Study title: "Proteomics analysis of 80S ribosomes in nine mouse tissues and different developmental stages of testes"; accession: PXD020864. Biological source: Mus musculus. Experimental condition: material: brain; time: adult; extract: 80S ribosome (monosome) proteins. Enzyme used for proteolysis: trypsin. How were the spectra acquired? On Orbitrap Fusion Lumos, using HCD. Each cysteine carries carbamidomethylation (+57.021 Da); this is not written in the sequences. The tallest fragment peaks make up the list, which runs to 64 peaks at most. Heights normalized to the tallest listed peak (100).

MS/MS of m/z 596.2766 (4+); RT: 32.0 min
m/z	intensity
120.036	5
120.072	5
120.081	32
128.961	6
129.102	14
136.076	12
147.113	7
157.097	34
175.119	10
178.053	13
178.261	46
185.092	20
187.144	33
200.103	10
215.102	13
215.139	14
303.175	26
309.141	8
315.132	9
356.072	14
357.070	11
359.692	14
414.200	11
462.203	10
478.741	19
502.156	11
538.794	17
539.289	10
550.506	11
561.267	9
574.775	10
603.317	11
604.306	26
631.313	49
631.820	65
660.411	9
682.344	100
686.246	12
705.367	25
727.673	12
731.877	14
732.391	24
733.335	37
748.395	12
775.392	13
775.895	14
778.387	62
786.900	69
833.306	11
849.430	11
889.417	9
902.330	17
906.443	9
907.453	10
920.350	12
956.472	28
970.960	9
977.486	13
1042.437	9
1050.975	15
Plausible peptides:
1) SPPCEDFSVTGESEKKGESVGR (confidence 99%)
Molecular formula: C98H156N28O39S
Theoretical neutral mass: 2381.0805 Da
Precursor mass error: -1.4 ppm
Intensity explained: 43%
Bonds covered: 14 of 21
Organism: Mus musculus
Precursor neutral mass: 2381.077 Da
Peak identities:
m/z 682.344: y13++
m/z 631.820: y12++
m/z 733.335: y20+++
m/z 157.097: a2
m/z 120.081: imm. F
m/z 604.306: y6
m/z 732.391: y7
m/z 185.092: b2
m/z 902.330: b8-H2O
m/z 538.794: y10++
m/z 1050.975: y19++
m/z 775.895: y15++ isotope
m/z 731.877: y14++
m/z 775.392: y15++
m/z 920.350: b8
m/z 686.246: b6
m/z 833.306: b7
m/z 603.317: y11++
m/z 175.119: y1
m/z 906.443: y17++
m/z 970.960: y18++